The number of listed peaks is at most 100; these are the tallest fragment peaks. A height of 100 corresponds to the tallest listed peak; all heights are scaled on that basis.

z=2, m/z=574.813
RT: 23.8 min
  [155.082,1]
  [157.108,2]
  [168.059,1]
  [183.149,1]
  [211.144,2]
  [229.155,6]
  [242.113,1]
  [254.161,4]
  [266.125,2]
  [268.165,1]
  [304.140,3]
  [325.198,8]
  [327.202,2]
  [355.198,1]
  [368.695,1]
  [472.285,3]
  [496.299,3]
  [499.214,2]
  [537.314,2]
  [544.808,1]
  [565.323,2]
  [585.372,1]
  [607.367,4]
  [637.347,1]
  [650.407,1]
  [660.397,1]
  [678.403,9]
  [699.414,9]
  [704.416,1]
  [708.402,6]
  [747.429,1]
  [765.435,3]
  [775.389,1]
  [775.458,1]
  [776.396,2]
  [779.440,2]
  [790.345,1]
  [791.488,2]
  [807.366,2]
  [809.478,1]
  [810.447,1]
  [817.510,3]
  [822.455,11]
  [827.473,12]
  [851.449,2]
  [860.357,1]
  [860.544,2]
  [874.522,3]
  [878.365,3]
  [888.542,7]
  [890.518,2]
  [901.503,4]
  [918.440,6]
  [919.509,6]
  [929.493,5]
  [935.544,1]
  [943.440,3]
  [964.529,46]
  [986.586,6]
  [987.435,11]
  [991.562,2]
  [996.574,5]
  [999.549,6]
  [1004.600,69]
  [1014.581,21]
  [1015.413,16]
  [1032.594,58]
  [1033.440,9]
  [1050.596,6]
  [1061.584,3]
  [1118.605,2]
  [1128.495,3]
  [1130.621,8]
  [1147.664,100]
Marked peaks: 964.529 y8; 827.473 y7; 699.414 y6; 229.155 y2; 1061.584 y9; 304.140 b3-H2O; 472.285 y4; 211.144 y2-H2O; 585.372 y5; 810.447 y7-NH3
Rank 1: SPHQNLSRPL [99%]
Explained intensity: 16%
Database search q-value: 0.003
Measured neutral mass: 1147.611 Da
Order not shown by the fragments: S7-R8, P9-L10

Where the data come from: Derived from Homo sapiens. The peptides under study were measured in the absence of a protease digestion step. Instrument used: Q Exactive.